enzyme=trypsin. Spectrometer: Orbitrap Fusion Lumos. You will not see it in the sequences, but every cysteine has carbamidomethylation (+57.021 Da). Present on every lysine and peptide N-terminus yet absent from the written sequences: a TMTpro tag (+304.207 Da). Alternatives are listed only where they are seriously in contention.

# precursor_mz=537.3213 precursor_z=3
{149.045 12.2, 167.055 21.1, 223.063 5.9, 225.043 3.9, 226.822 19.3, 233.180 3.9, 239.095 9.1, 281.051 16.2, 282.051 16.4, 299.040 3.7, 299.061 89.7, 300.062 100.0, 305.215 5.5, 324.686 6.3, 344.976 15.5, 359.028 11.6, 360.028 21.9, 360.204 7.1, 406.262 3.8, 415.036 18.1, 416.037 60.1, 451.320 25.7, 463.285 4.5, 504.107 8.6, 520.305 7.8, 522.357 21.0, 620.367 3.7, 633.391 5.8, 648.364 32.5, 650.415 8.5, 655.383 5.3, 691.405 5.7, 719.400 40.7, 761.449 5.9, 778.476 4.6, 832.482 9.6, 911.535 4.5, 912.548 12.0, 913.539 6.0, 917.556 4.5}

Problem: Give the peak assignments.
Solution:
- y1, 451.320
- y2, 522.357
- y3, 650.415
- y4, 778.476
- b1, 406.262
- b2, 463.285
- b3, 520.305
- b4, 648.364
- b5, 719.400
- b6, 832.482
- y3-17, 633.391
- y4-17, 761.449
- a4, 620.367
- a5, 691.405
- cleaved tag, 305.215

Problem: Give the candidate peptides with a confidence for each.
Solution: TGGQALQQAK (near certain)

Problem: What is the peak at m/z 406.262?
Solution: For m/z 406.262, the assignment is b1: the first residue (T), charge 1+.